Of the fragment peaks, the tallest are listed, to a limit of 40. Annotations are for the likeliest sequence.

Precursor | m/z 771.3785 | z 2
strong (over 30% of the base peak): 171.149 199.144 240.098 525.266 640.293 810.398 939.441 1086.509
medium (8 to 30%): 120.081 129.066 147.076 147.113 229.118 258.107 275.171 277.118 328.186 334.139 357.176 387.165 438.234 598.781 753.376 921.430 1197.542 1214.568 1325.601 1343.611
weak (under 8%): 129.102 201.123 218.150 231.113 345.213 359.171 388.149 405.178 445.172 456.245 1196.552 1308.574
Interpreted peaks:
147.113  y1
218.150  y2
275.171  y3
438.234  y4
525.266  y5
640.293  y6
753.376  y7
810.398  y8
939.441  y9
1086.509  y10
1214.568  y11
1343.611  y12
199.144  b2
328.186  b3
456.245  b4
129.102  y1-H2O
201.123  y2-NH3
921.430  y9-H2O
1196.552  y11-H2O
1197.542  y11-NH3
598.781  y11-H2O++
1325.601  y12-H2O
171.149  a2
129.066  int GA
229.118  int VE
240.098  int EQ-H2O
258.107  int EQ
277.118  int FE
334.139  int FEG
357.176  int VEQ
387.165  int EQF-H2O
405.178  int EQF
120.081  imm. F
Putative peptide: VVEQFEGLDSYGAK 99%
PTMs: none; Elemental formula: C69H104N16O24; Precursor error: +1.0 ppm; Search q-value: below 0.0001; Order not fixed by the main ion series: none

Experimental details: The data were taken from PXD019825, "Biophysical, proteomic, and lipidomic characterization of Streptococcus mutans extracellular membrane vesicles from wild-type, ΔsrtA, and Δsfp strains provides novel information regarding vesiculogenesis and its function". Species of origin: Streptococcus mutans serotype C. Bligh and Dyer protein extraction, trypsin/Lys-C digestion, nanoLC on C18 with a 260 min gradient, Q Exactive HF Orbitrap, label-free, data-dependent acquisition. Sample details: material: cytoplasmic membrane; medium: Terleckyj defined medium; genotype: wild type. Enzyme: trypsin. Instrument for these spectra: Q Exactive HF.